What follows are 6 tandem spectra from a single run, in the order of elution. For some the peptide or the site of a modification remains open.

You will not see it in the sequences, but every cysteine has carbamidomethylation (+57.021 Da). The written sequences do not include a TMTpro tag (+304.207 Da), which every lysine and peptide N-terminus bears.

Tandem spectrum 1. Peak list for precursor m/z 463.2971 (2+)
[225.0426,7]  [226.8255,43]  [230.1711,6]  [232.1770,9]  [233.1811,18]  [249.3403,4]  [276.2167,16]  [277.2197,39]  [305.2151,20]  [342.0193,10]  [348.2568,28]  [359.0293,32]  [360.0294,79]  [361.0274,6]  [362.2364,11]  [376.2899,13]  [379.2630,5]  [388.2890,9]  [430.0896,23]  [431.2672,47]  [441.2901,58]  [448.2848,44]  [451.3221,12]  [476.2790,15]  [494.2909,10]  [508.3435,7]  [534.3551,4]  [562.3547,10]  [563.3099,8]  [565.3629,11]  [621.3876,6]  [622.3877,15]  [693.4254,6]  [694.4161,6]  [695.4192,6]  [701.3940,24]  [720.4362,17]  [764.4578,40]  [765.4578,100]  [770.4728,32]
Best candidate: unidentified

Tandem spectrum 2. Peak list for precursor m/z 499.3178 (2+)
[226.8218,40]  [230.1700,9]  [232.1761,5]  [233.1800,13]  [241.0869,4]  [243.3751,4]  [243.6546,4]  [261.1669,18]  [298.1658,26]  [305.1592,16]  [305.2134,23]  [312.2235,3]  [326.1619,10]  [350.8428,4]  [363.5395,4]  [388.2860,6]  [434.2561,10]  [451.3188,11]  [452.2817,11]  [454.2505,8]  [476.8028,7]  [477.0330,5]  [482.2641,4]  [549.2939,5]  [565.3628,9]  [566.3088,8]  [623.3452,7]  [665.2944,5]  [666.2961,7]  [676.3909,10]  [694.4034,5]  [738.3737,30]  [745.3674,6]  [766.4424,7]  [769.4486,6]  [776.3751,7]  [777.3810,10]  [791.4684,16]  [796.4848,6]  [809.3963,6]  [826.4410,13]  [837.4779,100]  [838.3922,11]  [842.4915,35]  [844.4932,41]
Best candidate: unassigned

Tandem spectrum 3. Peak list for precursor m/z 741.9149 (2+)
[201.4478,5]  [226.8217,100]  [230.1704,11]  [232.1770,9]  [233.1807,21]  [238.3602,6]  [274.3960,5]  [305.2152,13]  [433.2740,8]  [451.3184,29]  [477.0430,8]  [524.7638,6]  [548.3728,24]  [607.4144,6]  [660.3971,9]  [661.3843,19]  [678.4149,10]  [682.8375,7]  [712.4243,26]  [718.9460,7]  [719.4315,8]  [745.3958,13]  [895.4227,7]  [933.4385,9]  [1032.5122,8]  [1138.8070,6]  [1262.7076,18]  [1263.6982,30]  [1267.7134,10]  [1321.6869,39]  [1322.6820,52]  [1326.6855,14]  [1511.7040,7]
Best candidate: unassigned

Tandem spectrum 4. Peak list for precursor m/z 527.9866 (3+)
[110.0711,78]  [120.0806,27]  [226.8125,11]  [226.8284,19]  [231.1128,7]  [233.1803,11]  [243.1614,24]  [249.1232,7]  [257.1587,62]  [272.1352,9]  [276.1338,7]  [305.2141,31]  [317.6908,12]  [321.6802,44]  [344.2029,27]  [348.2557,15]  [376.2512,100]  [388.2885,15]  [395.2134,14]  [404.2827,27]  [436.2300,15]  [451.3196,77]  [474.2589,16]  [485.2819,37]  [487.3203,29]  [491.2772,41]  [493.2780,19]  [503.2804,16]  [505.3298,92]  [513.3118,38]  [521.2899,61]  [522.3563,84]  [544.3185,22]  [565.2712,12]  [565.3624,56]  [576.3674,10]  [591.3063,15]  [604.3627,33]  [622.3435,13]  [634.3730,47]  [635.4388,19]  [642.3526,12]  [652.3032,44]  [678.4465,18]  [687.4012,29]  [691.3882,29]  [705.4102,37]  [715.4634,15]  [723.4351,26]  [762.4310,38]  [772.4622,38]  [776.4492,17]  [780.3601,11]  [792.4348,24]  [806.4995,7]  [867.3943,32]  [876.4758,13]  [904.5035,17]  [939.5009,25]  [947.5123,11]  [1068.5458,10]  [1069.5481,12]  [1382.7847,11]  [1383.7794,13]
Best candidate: SELQNAIAK (90%)
Precursor error: -0.2 ppm; Cleavages seen: 7 of 8
Matched peaks: 451.3196 -> y1+, 522.3563 -> y2+, 635.4388 -> y3+, 521.2899 -> b2+, 634.3730 -> b3+, 762.4310 -> b4+, 876.4758 -> b5+, 947.5123 -> b6+, 505.3298 -> y2-NH3+, 503.2804 -> b2-H2O+, 305.2141 -> intact tag
Probably co-isolated: AHEFTFQQLR, charge 3, m/z 527.62; its peaks: 513.3118 -> b2+, 544.3185 -> y4+, 642.3526 -> b3+, 691.3882 -> y5+, 792.4348 -> y6+, 939.5009 -> y7+, 1068.5458 -> y8+

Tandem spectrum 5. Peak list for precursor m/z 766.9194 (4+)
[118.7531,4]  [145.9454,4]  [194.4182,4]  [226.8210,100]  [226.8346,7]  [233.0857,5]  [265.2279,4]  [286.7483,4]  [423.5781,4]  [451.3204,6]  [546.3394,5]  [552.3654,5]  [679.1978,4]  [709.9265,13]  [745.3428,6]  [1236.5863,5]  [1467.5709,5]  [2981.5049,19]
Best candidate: none found

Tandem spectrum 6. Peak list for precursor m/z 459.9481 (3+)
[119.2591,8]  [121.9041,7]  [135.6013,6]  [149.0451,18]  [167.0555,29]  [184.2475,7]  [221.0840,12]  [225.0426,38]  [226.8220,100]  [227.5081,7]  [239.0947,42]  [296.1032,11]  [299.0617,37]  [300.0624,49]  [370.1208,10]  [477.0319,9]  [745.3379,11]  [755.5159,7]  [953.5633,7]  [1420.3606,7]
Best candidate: unknown

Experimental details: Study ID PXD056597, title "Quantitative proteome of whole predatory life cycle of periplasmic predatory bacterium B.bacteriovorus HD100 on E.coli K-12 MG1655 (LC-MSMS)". Sampled organism(s): Bdellovibrio bacteriovorus HD100. The sample: strain: HD100 and K-12 MG1655; material: cell pellet; genotype: wild type; medium: Ca/HEPES buffer. Digestion: trypsin. The spectra were recorded on Orbitrap Fusion Lumos.